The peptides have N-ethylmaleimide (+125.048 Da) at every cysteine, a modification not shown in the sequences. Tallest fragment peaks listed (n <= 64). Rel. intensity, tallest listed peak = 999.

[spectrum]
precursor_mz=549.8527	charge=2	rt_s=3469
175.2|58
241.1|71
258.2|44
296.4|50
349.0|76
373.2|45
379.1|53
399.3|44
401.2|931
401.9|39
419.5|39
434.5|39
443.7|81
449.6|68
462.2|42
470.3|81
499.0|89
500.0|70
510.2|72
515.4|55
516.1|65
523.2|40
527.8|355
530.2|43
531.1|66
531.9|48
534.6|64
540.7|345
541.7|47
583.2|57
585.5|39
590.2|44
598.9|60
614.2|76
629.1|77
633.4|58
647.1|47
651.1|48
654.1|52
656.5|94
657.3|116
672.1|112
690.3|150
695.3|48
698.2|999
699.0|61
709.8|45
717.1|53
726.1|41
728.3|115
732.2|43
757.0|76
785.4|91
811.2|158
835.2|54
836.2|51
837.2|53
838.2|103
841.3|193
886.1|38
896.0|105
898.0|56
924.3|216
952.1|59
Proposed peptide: TRLVIDLIR
Estimated probability: 99%
Alternative assignments: none found
Calculated mass: 1097.6921 Da
Explained intensity: 50%
Bonds covered: 7 of 8
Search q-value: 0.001
Neutral mass: 1097.691 Da
Residues whose order the peaks leave open: T1-R2
Peaks accounted for:
m/z 401.2: y3
m/z 516.1: y4
m/z 629.1: y5
m/z 728.3: y6
m/z 841.3: y7
m/z 470.3: b4
m/z 583.2: b5
m/z 698.2: b6
m/z 811.2: b7
m/z 924.3: b8
m/z 499.0: y4-NH3 or y8++
m/z 540.7: prec-H2O++
m/z 699.0: b6 isotope

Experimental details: Proteins were cut into peptides with trypsin. How were the spectra acquired? On Orbitrap Fusion Lumos, using CID. MS2 resolution: low (0.5 m/z tolerance).